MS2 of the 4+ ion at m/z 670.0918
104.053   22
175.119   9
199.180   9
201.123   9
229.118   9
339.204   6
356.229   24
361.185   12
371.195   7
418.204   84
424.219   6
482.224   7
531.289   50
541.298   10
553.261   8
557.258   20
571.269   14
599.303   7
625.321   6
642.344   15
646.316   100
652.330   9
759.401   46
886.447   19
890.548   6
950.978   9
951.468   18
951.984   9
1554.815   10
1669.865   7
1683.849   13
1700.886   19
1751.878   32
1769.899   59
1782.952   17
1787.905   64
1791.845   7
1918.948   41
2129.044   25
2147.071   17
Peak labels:
175.12: y1
361.19: y3
418.20: y4
531.29: y5
646.32: y6
759.40: y7
356.23: b3
890.55: b8
1700.89: b15
1787.91: b16
1918.95: b17
2147.07: b19
371.20: y7-H2O++
339.20: b3-NH3
1554.82: b14-NH3
1683.85: b15-NH3
1769.90: b16-H2O
950.98: b17-H2O++
951.47: b17-NH3++
2129.04: b19-H2O
201.12: internal LD-CO
229.12: internal LD
104.05: imm M
Likeliest peptide: QKVPPVLQVLHC(cam)GDESMLDIGGER, good, 90%
Mods: carbamidomethylation on C12 | Theoretical neutral mass: 2676.3364 Da | Mass error: +0.6 ppm | Backbone bonds with an ion: 10 of 23 | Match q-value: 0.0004 | Source protein: Probable ATP-dependent RNA helicase DDX41 (DDX41, Q9UJV9) | Location: 557-580 | Organism: Homo sapiens | Residues the ladder does not order: Q1-V3, P4-Q8, V9-E15, G22-E23

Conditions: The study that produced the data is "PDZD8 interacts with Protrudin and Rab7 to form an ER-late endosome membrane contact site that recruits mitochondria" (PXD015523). Sample source (organism): Homo sapiens. Experimental condition: strain: HCT116; material: cells; treatment: DSP crosslinking; extract: immunoprecipitation, on-bead tryptic digest. Digestion protease: trypsin. The data come from Q Exactive Plus. Fragment m/z values are singly charged equivalents where a charge could be assigned, and as recorded otherwise.